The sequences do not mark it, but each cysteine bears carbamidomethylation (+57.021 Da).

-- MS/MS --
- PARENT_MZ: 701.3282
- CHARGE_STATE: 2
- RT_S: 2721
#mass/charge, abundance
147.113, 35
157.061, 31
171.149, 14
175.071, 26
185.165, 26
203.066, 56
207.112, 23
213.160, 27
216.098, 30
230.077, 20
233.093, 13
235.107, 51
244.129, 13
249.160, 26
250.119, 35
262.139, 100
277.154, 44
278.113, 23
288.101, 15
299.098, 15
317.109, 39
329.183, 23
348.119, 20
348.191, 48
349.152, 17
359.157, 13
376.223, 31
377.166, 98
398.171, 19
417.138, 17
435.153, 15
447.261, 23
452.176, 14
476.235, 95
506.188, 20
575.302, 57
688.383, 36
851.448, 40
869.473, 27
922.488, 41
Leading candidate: SDNYAYLVVDDK
Confidence in the match: 99%
Next best: none
Modified residues: none; Elemental formula: C62H92N14O23; Mass error: -2.9 ppm; Bond coverage: 10 of 11; Protein: hydroxyacylglutathione hydrolase (MMYC01_204199, A0A175W4D4); Position in protein: 13-24; Precursor neutral mass: 1400.642 Da
Labelled peaks:
ion	m/z
y1	147.113
y2	262.139
y3	377.166
y4	476.235
y5	575.302
y6	688.383
y7	851.448
y8	922.488
b2	203.066
b3	317.109
y2-H2O	244.129
y3-H2O	359.157
b3-H2O	299.098
a2	175.071
internal LV-CO	185.165
internal YA-CO	207.112
internal LV	213.160
internal DN	230.077
internal YA	235.107
internal YL-CO	249.160
internal NY-CO	250.119
internal YL	277.154
internal NY	278.113
internal AYL	348.191
internal NYA	349.152
internal YLV	376.223
internal YAY	398.171
internal AYLV	447.261

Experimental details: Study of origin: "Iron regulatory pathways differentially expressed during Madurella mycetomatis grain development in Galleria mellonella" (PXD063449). Sampled organism(s): Madurella mycetomatis. Sample details: strain: MM55; material: mycelia; treatment: iron limitation; time: 7 days; medium: iron-deplete yeast nitrogen base with glucose and glutamine, pH 6.5; extract: SDS lysate, FASP tryptic digest. The peptides result from digestion with trypsin. How were the spectra acquired? On Q Exactive, using HCD.